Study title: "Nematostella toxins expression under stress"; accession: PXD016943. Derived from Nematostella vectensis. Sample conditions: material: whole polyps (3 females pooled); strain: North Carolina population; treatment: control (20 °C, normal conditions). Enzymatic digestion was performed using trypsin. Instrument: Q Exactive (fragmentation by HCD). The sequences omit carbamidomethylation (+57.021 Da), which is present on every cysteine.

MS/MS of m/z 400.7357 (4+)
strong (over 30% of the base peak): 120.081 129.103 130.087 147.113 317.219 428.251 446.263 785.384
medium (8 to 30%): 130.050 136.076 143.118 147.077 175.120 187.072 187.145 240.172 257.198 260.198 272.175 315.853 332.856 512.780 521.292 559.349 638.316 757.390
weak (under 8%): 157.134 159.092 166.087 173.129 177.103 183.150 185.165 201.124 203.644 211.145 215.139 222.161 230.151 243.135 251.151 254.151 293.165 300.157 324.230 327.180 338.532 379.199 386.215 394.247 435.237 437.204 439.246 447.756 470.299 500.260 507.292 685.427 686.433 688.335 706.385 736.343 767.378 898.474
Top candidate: KKPPAKEDFLEGLK
Estimated confidence: 99%
Also possible: -
Modifications: none; Molecular formula: C74H122N18O21; Calculated monoisotopic mass: 1598.9032 Da; Error: +6.6 ppm; Matched intensity: 62%; Backbone bonds with an ion: 7 of 13; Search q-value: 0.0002; Source protein: EF-hand domain-containing protein (NEMVEDRAFT_v1g160634, A7RMQ2)
Fragment annotation:
129.10  b2²⁺
120.08  immonium F
147.11  y1
446.26  y4
428.25  y4-H2O
130.09  y1-NH3
317.22  y3
521.29  b9²⁺
240.17  b2-NH3
257.20  b2
638.32  int. PPAKED
512.78  b9-NH3²⁺
559.35  y5
260.20  y2
187.07  int. EG
688.34  int. PAKEDF
215.14  int. LE-CO
300.16  int. LEG
243.14  int. LE
439.25  b8-NH3²⁺
447.76  b8²⁺
394.25  int. KPPA